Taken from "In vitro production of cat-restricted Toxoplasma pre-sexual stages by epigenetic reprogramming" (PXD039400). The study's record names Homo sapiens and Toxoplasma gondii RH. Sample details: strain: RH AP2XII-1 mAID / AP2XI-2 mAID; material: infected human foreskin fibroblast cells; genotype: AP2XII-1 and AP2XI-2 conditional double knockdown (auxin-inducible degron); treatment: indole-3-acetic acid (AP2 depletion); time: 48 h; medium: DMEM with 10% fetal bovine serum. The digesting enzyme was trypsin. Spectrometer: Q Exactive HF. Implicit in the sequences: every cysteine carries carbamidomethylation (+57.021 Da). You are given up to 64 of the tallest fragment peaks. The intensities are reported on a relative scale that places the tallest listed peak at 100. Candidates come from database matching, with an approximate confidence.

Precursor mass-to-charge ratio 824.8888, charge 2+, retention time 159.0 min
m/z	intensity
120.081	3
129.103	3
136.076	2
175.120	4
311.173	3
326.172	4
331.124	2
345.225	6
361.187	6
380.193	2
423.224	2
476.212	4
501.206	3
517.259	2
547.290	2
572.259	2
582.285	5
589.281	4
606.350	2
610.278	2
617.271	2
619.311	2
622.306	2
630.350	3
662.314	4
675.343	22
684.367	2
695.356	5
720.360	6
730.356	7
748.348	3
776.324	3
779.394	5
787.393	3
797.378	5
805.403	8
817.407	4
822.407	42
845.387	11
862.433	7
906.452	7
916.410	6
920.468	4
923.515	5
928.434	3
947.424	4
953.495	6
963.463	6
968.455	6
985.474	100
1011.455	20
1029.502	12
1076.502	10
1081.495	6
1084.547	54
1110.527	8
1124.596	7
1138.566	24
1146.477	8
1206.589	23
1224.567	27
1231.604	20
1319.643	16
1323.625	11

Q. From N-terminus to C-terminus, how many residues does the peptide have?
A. 16 residues long.

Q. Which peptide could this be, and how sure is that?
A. GSADSFVYFGASDLGR
Assignment confidence: 99%

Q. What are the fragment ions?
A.
120.081: imm. F
136.076: imm. Y
175.120: y1+
331.124: b4+
345.225: y3+
547.290: y5+
675.343: y7+
822.407: y8+
968.455: y9-NH3+
985.474: y9+
1084.547: y10+
1231.604: y11+

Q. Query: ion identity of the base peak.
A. m/z 985.474 is due to y9+, that is, the last 9 residues (YFGASDLGR), charge 1+.

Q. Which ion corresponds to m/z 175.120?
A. m/z 175.120, ion y1+, the last residue (R), charge 1+.